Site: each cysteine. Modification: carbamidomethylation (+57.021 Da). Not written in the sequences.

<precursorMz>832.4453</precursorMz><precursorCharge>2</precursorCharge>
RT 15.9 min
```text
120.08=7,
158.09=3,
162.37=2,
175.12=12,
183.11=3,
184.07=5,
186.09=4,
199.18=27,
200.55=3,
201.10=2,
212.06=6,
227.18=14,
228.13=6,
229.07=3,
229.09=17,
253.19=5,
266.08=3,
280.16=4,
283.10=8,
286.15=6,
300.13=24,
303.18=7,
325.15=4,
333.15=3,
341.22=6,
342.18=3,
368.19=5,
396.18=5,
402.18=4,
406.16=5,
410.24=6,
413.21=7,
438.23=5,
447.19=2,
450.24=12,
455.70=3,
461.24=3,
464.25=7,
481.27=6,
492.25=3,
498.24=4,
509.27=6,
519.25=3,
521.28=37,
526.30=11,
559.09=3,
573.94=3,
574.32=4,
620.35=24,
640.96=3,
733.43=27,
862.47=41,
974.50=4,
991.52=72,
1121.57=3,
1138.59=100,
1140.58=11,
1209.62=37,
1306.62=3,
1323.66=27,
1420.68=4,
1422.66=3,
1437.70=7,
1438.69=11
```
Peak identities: 175.12 (y1), 303.18 (y2), 450.24 (y3), 521.28 (y4), 620.35 (y5), 733.43 (y6), 862.47 (y7), 991.52 (y8), 1138.59 (y9), 1209.62 (y10), 1323.66 (y11), 1437.70 (y12), 227.18 (b2), 341.22 (b3), 526.30 (b5), 158.09 (y1-NH3), 286.15 (y2-NH3), 974.50 (y8-NH3), 1121.57 (y9-NH3), 1420.68 (y12-NH3), 438.23 (b4-NH3), 509.27 (b5-NH3), 199.18 (a2), 186.09 (int(NA)), 201.10 (int(NN-CO)), 228.13 (int(LN)), 229.09 (int(NN)), 300.13 (int(NNA)), 342.18 (int(LNN)), 406.16 (int(FEE)), 413.21 (int(LNNA)), 120.08 (imm. F)
Proposed peptides:
#1 LLNNAFEELVAFQR	secure
Calculated mass: 1662.8730 Da | Precursor mass error: +1.9 ppm | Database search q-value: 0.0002 | Neutral mass: 1662.876 Da | Order not shown by the fragments: none

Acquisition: Digest: trypsin. Tandem mass spectra were obtained on Orbitrap Fusion Lumos.